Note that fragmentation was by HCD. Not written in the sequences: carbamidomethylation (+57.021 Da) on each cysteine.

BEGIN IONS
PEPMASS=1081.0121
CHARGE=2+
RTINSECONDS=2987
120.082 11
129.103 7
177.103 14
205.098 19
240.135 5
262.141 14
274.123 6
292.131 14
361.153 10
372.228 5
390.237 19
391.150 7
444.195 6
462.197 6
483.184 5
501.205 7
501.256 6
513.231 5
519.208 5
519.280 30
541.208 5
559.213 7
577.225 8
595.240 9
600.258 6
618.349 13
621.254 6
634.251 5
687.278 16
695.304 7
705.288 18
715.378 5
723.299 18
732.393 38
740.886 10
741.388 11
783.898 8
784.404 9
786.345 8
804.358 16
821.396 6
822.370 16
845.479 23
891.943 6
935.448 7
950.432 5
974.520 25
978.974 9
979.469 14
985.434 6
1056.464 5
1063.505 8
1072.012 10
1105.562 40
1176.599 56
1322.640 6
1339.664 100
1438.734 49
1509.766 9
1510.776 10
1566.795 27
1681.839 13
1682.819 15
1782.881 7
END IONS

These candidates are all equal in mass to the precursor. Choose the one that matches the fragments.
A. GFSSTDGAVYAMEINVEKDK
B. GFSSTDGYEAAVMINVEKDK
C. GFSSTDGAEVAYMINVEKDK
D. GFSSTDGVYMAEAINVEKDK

The answer is A. Matched ions (b and y): 25 for A, 18 for B, 20 for C and 18 for D.

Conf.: 99%
Annotated peaks: [(120.082, "imm. F"), (129.103, "y1-H2O"), (177.103, "a2"), (205.098, "b2"), (262.141, "y2"), (274.123, "b3-H2O"), (292.131, "b3"), (361.153, "b4-H2O"), (372.228, "y3-H2O"), (390.237, "y3"), (391.150, "SSTD internal"), (462.197, "b5-H2O"), (519.280, "y4"), (577.225, "b6-H2O"), (595.240, "b6"), (618.349, "y5"), (634.251, "b7-H2O"), (695.304, "a8"), (705.288, "b8-H2O"), (723.299, "b8"), (732.393, "y6"), (783.898, "y14++"), (784.404, "y14++ isotope"), (804.358, "b9-H2O"), (822.370, "b9"), (845.479, "y7"), (891.943, "y16++"), (935.448, "y17++"), (974.520, "y8"), (978.974, "y18++"), (979.469, "y18++ isotope"), (985.434, "b10"), (1056.464, "b11"), (1072.012, "parent-H2O++"), (1105.562, "y9"), (1176.599, "y10"), (1322.640, "y11-NH3"), (1339.664, "y11"), (1438.734, "y12"), (1509.766, "y13"), (1510.776, "y13 isotope"), (1566.795, "y14"), (1782.881, "y16")]